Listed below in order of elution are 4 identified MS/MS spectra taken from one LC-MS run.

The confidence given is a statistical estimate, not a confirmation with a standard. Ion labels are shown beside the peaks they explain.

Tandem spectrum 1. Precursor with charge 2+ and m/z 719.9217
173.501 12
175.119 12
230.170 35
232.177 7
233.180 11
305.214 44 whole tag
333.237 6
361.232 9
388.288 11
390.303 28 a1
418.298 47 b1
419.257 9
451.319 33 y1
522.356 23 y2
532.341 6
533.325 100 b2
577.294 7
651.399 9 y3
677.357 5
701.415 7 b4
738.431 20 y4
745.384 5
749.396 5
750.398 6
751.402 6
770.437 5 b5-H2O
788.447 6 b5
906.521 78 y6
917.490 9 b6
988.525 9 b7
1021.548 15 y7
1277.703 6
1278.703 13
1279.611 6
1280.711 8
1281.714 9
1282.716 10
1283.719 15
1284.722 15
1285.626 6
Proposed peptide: (+304.21)-IDPASEAK(+304.21)
Estimated probability: 99%
Formula: C51[13C]14H109N11[15N]4O20; Calculated mass: 1437.8324 Da; Order not fixed by the main ion series: P3-A4

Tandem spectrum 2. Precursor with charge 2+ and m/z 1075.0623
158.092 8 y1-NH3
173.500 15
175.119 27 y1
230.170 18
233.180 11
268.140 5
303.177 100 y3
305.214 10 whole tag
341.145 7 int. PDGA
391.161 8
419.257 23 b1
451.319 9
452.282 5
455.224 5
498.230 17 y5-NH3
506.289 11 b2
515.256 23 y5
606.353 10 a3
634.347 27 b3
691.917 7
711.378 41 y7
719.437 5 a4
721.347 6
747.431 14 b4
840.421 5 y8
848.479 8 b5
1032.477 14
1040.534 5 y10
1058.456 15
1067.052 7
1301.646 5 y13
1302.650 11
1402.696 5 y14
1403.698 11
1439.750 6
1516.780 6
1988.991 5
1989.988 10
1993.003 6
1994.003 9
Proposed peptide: (+304.21)-NSQLTGGFTVEPVPDGAR
Estimated probability: 99%
Formula: C87[13C]7H150N24[15N]2O31; Calculated mass: 2148.1136 Da; Species: Rattus norvegicus; Order not fixed by the main ion series: G6-F8, T9-V10, P12-V13, P14-D15, G16-A17

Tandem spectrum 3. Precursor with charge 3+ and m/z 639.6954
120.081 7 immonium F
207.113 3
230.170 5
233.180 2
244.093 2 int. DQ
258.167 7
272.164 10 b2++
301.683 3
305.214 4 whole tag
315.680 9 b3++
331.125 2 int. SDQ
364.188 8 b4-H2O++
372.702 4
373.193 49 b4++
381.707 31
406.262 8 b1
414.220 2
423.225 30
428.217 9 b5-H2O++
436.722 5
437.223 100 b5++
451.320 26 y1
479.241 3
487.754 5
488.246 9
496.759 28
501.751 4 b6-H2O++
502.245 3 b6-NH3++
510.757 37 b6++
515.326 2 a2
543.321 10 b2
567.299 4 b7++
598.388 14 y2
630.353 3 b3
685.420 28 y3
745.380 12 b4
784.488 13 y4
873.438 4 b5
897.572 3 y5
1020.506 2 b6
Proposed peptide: (+304.21)-THSDQFLVSFK(+304.21)
Estimated probability: 99%
Formula: C76[13C]14H139N17[15N]4O24; Calculated mass: 1916.0653 Da; Order not fixed by the main ion series: none

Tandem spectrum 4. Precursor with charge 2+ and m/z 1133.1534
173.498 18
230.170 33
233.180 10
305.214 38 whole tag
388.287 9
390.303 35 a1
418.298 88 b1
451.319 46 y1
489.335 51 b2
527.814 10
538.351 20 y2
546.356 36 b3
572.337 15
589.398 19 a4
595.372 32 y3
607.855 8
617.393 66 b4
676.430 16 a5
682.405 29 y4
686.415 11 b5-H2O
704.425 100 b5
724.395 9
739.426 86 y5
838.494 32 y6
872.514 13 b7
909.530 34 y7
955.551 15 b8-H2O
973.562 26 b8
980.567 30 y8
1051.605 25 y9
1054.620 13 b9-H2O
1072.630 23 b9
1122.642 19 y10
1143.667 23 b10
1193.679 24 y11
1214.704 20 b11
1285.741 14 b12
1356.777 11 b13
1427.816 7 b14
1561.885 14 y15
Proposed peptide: (+304.21)-LAGASPATVAAAAAVGSGSK(+304.21)
Estimated probability: 99%
Formula: C86[13C]14H171N23[15N]4O31; Calculated mass: 2264.2985 Da; Species: Rattus norvegicus; Order not fixed by the main ion series: P6-A7

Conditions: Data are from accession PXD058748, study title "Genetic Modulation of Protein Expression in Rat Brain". Material from Rattus norvegicus was analysed. Digestion: trypsin. Spectra were recorded on Orbitrap Fusion using HCD fragmentation.